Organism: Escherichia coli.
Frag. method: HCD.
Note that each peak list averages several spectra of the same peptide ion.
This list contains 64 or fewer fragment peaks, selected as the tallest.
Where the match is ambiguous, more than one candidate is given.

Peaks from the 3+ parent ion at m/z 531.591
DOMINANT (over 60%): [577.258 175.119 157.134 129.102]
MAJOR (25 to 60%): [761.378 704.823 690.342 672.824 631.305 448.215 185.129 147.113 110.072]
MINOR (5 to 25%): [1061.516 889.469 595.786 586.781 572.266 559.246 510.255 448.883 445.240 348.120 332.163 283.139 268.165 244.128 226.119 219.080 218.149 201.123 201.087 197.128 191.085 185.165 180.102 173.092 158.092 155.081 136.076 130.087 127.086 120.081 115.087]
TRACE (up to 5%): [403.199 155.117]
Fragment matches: y1 = 175.12, y4 = 448.22, y5 = 577.26, y6 = 690.34, y7 = 761.38, y8 = 889.47, y8++ = 445.24, y10 = 1061.52, y11++ = 595.79, y12++ = 631.31, y13++ = 704.82, b2 = 185.13, b3 = 332.16, b4 = 403.20, y1-NH3 = 158.09, y5-H2O = 559.25, y11-H2O++ = 586.78, y13-CH4SO++ = 672.82, b3-CH4SO = 268.17, a2 = 157.13, parent-CH4SO+++ = 510.26, AE-CO internal = 173.09, M(ox)A-CO internal = 191.09, AE internal = 201.09, M(ox)A internal = 219.08, DK internal = 244.13, M(ox)AE internal = 348.12
Putative IDs:
1) ALM(ox)AEGDKAIEGTDR, 99%
Bond coverage: 10 of 14 | From protein: Acetyl-coenzyme A synthetase (acs, P27550) | Residues: 363-377 | Order not shown by the fragments: A1-L2, G6-D7, G12-D14